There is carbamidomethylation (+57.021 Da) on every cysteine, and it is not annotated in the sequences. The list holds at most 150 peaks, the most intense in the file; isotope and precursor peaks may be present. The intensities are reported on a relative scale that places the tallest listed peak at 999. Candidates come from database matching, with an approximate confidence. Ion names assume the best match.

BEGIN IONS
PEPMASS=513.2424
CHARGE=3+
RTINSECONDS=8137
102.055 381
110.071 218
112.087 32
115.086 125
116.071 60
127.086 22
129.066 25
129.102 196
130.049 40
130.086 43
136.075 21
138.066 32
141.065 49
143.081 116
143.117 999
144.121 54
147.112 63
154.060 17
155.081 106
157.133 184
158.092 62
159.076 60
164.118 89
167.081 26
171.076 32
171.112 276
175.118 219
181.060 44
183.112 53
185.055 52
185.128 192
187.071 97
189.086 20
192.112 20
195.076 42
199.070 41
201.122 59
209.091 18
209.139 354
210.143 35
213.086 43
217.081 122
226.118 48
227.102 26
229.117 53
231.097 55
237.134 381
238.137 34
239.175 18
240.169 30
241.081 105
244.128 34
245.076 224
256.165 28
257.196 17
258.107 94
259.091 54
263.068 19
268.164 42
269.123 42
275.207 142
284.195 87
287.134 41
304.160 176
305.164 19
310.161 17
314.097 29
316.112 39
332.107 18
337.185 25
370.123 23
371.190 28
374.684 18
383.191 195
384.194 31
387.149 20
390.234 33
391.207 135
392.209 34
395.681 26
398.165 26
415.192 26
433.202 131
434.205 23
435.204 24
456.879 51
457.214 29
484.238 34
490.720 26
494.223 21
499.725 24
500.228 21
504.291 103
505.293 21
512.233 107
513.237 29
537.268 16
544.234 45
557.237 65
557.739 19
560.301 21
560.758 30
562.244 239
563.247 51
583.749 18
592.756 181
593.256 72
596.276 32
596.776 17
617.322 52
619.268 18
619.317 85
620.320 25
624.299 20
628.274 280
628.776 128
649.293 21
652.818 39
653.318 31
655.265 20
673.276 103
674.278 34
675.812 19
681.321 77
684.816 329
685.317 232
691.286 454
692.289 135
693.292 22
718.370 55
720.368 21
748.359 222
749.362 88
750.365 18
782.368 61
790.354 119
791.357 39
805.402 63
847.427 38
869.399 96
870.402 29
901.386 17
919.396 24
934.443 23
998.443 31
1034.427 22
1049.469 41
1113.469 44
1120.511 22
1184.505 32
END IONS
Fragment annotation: 175.118 (y1 +R), 304.160 (y2 +E), 433.202 (y3 +E), 562.244 (y4 +E), 691.286 (y5 +E), 790.354 (y6 +V), 395.681 (y6++), 919.396 (y7 +E), 1034.427 (y8 +D), 237.134 (b2 +HV), 391.207 (b4 +PG), 504.291 (b5 +I), 619.317 (b6 +D), 310.161 (b6++), 748.359 (b7 +E), 374.684 (b7++), 847.427 (b8 +V), 158.092 (y1-NH3), 287.134 (y2-NH3), 415.192 (y3-H2O), 544.234 (y4-H2O), 673.276 (y5-H2O), 901.386 (y7-H2O), 209.139 (a2), 720.368 (a7), 513.237 (parent+++), 268.164 (internal PGI), 383.191 (internal PGID), 512.233 (internal PGIDE), 102.055 (E immonium), 110.071 (H immonium), 112.087 (R-NH3 immonium), 210.143 (a2 M+1), 238.137 (b2 M+1), 305.164 (y2 M+1), 384.194 (internal PGID M+1), 392.209 (b4 M+1), 434.205 (y3 M+1), 505.293 (b5 M+1), 563.247 (y4 M+1), 620.320 (b6 M+1), 674.278 (y5-H2O M+1), 692.289 (y5 M+1), 693.292 (y5 M+2), 749.362 (b7 M+1), 750.365 (b7 M+2), 791.357 (y6 M+1)
Shortlist:
- HVPGIDEVEEEER (0.99)
Molecular formula: C64H100N18O26
Bonds covered: 10 of 12
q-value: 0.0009
Measured neutral mass: 1536.705 Da
Specificity: one end was not made by the enzyme

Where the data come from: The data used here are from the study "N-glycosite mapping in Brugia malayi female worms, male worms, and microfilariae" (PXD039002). The origin of the sample is Brugia malayi. Sample details: material: whole worms; time: adult male; treatment: PNGase F deglycosylation in 18O water; extract: total tryptic peptides (no enrichment). The proteins had been digested by trypsin. Instrument for these spectra: Q Exactive.